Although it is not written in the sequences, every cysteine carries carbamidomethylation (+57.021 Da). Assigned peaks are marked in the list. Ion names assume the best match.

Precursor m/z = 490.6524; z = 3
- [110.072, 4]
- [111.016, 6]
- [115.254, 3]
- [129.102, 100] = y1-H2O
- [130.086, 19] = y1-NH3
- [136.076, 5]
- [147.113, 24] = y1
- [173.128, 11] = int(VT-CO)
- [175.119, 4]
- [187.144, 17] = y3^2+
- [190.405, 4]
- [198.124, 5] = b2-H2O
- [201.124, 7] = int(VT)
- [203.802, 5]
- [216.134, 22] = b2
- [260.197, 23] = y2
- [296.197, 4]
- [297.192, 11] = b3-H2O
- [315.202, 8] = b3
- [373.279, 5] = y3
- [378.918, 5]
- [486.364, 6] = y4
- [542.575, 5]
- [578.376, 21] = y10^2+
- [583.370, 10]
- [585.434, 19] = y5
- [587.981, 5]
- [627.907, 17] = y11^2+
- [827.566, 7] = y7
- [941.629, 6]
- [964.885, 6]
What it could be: {"SKVTINNKVILLK": "confident, 99%"}
PTMs: none
Chemical formula: C67H124N18O18
Error: +0.9 ppm
Matched intensity: 82%
Bonds covered: 8 of 12
Protein: Gem-associated protein 5 (GEMIN5, Q8TEQ6)
Protein's organism: Homo sapiens
Residues the ladder does not order: S1-K2, T4-N6, N7-K8

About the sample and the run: The sample was obtained from Homo sapiens. Enzymatic digestion was performed using trypsin. Tandem mass spectra were obtained by HCD.